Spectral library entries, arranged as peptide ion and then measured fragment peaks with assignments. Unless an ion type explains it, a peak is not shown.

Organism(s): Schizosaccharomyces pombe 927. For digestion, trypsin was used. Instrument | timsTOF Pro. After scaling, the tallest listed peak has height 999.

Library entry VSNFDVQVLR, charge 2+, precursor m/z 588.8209
283.140	32	b3-H2O
288.204	60	y2
301.149	36	b3
387.269	141	y3
498.304	71	y4-NH3
515.331	489	y4
614.396	749	y5
729.424	999	y6
876.495	698	y7
973.512	159	y8-NH3
990.536	505	y8
1059.555	43	y9-H2O
1060.531	34	y9-NH3
1077.571	482	y9
Match confidence: 99%

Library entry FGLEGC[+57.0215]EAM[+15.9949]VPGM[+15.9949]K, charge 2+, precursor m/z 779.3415
318.179	106	b3
351.173	114	y3
384.223	228	y4-CH4SO
419.228	89	a4
430.214	60	y4-H2O
447.221	110	b4
448.221	999	y4
547.295	100	y5
677.288	57	y12++
677.789	60	y12++ iso1
694.333	153	y6
765.359	166	y7
770.336	81	p-H2O++
793.315	83	b7
830.403	52	y8-CH4SO
846.345	67	b8-H2O
894.410	183	y8
1011.390	126	b9
1047.457	143	y10-CH4SO
1111.461	462	y10
1240.506	78	y11
1557.672	670	p
Match confidence: 99%